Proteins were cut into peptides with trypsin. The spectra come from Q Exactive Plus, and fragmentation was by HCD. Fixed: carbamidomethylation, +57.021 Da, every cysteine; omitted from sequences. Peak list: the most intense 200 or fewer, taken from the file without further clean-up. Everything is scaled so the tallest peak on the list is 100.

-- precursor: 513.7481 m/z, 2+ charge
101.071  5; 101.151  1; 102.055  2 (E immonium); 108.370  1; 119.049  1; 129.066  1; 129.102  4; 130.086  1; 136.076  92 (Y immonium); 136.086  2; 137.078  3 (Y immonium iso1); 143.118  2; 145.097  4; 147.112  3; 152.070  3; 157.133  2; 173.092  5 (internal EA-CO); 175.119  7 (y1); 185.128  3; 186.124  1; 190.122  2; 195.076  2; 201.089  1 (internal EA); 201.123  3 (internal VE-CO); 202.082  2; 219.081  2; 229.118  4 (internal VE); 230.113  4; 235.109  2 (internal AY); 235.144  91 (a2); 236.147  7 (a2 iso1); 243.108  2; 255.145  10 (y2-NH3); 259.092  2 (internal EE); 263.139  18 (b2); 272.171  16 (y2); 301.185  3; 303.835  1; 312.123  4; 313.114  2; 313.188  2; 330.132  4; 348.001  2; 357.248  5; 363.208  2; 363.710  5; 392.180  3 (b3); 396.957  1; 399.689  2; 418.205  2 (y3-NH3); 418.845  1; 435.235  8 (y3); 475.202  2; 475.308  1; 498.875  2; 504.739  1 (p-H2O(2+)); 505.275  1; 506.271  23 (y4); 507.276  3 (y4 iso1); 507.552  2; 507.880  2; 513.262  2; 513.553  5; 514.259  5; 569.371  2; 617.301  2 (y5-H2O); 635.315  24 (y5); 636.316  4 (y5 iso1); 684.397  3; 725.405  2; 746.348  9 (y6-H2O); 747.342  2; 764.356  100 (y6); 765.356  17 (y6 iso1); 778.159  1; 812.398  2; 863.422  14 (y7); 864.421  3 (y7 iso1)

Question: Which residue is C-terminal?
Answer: Arginine, R.

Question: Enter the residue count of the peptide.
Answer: Length: 8 residues.

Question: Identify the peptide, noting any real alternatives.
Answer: YVEEAYPR, 99%

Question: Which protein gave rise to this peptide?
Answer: F-actin-capping protein subunit alpha (AXG93_4689s1380, A0A176WLY1), residues 176 to 183; the same sequence is also encoded elsewhere (other genes: 1).